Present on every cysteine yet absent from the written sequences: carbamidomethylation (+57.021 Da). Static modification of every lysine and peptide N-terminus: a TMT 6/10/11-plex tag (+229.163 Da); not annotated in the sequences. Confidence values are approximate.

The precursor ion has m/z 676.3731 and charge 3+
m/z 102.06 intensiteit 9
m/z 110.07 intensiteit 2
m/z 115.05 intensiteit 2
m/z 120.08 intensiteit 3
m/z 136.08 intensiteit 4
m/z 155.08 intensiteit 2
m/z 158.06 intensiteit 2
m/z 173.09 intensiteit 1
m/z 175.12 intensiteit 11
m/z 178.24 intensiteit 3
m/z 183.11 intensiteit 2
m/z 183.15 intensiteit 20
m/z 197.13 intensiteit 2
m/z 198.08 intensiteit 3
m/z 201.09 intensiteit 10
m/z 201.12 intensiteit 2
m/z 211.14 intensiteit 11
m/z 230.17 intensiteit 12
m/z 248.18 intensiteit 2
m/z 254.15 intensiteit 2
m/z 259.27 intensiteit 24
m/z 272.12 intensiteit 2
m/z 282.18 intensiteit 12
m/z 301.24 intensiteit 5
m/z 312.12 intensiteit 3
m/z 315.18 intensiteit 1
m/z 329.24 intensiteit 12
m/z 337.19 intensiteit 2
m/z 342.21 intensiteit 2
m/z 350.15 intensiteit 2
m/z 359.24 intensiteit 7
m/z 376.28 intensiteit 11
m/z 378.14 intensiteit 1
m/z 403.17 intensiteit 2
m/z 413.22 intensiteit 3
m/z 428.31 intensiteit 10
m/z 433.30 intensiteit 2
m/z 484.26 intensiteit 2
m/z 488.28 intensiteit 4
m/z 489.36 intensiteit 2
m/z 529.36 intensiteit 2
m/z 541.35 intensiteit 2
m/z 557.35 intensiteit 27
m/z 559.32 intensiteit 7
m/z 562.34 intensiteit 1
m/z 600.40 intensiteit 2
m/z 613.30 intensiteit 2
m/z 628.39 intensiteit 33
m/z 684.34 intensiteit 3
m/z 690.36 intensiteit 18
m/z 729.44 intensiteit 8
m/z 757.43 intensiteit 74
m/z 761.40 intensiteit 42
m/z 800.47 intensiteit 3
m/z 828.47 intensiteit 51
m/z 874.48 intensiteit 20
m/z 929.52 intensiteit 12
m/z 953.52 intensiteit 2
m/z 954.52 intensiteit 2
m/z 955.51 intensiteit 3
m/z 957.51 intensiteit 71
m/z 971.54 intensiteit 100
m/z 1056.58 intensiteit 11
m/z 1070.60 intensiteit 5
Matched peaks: y1 +R = 175.12; y3 +AL = 359.24; y4 +E = 488.28; y5 +A = 559.32; y6 +M = 690.36; y7 +A = 761.40; y8 +L = 874.48; y9 +P = 971.54; y10 +V = 1070.60; b1 +V = 329.24; b2 +V = 428.31; b3 +E = 557.35; b4 +A = 628.39; b5 +E = 757.43; b6 +A = 828.47; b7 +E = 957.51; b8 +V = 1056.58; y3-NH3 = 342.21; y9-H2O = 953.52; y9-NH3 = 954.52; a1 = 301.24; a3 = 529.36; a4 = 600.40; a5 = 729.44; a6 = 800.47; a7 = 929.52; int. EA-CO = 173.09; int. PL-CO = 183.15; int. VP = 197.13; int. EA = 201.09; int. PL = 211.14; int. AEA = 272.12; int. PLA = 282.18; int. AMAE = 403.17; int. PLAM = 413.22; int. PLAMA = 484.26; int. PLAMAE = 613.30; immonium E = 102.06; tag ion = 230.17
Candidate sequences:
1. VVEAEAEVPLAMAEALR (confidence 99%)
PTMs: only the fixed ones
Explained intensity: 88%
Cleavages seen: 15 of 16
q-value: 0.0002
Source protein: Flotillin-like protein FloA (floA, P54466)
Protein positions: 276-292
Taxon: Bacillus subtilis
Measured neutral mass: 2026.097 Da
Residues whose order the peaks leave open: A15-L16

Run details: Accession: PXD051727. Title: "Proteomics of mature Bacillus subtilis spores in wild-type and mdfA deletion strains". The sample was sourced from Bacillus subtilis PY79. The sample: strain: PY79; material: mature spores; extract: high pH reversed-phase peptide fraction; fraction: 2. Proteolytic enzyme: trypsin. Source instrument: Orbitrap Fusion.